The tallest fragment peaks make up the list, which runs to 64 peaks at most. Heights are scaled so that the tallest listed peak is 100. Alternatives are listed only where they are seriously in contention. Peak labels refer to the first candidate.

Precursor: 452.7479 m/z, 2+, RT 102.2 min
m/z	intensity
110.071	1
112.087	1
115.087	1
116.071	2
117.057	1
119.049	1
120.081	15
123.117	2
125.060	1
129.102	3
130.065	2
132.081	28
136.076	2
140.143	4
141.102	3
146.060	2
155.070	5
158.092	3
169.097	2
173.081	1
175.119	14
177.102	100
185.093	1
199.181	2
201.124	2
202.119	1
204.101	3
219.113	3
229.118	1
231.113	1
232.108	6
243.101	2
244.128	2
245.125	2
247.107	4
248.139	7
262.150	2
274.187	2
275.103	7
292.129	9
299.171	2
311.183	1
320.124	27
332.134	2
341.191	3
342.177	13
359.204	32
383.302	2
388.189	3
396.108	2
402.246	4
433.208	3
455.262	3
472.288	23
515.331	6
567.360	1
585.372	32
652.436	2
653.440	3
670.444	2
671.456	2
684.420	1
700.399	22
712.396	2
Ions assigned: {"immonium R-NH3": 112.087, "immonium F": 120.081, "y1-NH3": 158.092, "y1": 175.119, "a1": 177.102, "int PS": 185.093, "int DI-CO": 201.124, "int DI": 229.118, "y2-NH3": 245.125, "y2": 262.150, "a2": 292.129, "b2": 320.124, "y3-H2O": 341.191, "y3-NH3": 342.177, "y3": 359.204, "b3": 433.208, "y4-NH3": 455.262, "y4": 472.288, "y5-H2O": 567.360, "y5": 585.372, "y6": 700.399}
Possible peptides:
1. [Carbamidomethyl]-FDILPSR, 0.75
Neutral mass: 903.481 Da

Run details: The origin of the sample is Homo sapiens. Tape-stripped stratum corneum; RapiGest extraction with sonication and heating, TCEP reduction, iodoacetamide alkylation, trypsin digestion, Oasis HLB desalting; label-free LC-MS/MS on Q Exactive. Recorded for this sample: material: skin stratum corneum (tape strip); clinical group: actinic keratosis lesion. Proteins were cut into peptides with trypsin. Fragment spectra were generated by HCD and measured on Q Exactive.